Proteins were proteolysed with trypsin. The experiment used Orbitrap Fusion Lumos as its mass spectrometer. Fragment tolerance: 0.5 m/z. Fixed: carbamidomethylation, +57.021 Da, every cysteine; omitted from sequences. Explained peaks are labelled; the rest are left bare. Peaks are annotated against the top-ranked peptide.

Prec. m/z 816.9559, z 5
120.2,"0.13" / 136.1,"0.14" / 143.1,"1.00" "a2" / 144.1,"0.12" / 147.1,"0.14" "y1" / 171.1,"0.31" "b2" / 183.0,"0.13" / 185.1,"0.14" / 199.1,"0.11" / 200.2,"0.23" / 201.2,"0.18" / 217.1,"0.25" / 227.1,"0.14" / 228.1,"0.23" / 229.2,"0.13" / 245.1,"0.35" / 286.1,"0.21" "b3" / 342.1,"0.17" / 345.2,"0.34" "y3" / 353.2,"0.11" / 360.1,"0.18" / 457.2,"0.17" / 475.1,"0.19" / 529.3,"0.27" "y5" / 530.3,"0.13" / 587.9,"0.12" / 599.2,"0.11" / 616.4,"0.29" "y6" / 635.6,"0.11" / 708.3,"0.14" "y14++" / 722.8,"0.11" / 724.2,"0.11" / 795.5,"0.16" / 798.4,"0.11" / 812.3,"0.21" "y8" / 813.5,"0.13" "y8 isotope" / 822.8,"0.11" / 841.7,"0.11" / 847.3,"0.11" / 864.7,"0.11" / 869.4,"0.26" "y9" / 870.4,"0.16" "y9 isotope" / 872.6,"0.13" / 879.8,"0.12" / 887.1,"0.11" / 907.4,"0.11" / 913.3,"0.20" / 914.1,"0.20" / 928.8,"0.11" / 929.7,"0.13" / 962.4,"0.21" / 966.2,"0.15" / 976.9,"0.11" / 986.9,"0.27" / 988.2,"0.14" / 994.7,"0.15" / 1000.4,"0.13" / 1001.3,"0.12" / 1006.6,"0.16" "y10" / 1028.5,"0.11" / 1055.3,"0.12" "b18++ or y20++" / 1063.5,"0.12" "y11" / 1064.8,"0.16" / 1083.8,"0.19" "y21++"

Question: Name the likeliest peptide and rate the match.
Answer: GIDEDDLNLNFT[Phospho]DDEEGHDNVNNHSQGHGPVSPSPTK (90%); alternatively GIDEDDLNLNFTDDEEGHDNVNNHS[Phospho]QGHGPVSPSPTK (5%)

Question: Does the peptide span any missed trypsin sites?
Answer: None.

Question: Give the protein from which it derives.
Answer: Membrane protein PTM1 (PTM1, P32857), residues 487 to 523.

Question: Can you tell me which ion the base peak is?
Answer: What appears at m/z 143.1 is a2, namely the first 2 residues (GI), charge 1+, minus CO.